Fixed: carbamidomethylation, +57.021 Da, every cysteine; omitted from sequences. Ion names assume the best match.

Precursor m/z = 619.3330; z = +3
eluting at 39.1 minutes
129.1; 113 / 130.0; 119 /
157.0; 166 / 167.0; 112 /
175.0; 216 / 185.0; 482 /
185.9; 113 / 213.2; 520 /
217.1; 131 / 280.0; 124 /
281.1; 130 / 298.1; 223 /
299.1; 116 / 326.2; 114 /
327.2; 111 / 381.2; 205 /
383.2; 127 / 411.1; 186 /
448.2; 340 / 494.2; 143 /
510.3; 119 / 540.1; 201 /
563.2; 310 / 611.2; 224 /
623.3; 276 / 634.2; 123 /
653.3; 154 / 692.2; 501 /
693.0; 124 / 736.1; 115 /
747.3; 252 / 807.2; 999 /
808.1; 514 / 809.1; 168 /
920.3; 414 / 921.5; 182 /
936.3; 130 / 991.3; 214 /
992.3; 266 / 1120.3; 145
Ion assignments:
| m/z | ion |
|---|---|
| 175.0 | y1 +R |
| 448.2 | y3 +SW |
| 563.2 | y4 +D |
| 692.2 | y5 +E |
| 807.2 | y6 +D |
| 920.3 | y7 +L |
| 991.3 | y8 +A |
| 1120.3 | y9 +E |
| 213.2 | b2 +LV |
| 326.2 | b3 +L |
| 510.3 | b5 +PS |
| 623.3 | b6 +L |
| 157.0 | y1-H2O |
| 185.0 | a2 |
| 298.1 | a3 |
| 808.1 | y6 isotope |
| 921.5 | y7 isotope |
ID: LVLPSLLEALDEDSWR (0.99)
Modifications: none | Calculated monoisotopic mass: 1854.9727 Da | Explained intensity: 62% | Cleavages seen: 12 of 15 | From protein: Lethal (3) 80Fj, isoform A (l(3)80Fj, Q7PLL6) | Precursor neutral mass: 1854.977 Da

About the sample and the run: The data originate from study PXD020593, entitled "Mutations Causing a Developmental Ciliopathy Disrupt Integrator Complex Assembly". The study's record names Drosophila melanogaster and Homo sapiens. Cleaved with trypsin. The experiment used Orbitrap Fusion as its mass spectrometer. Fragments were measured at unit resolution, so match them within 0.5 m/z.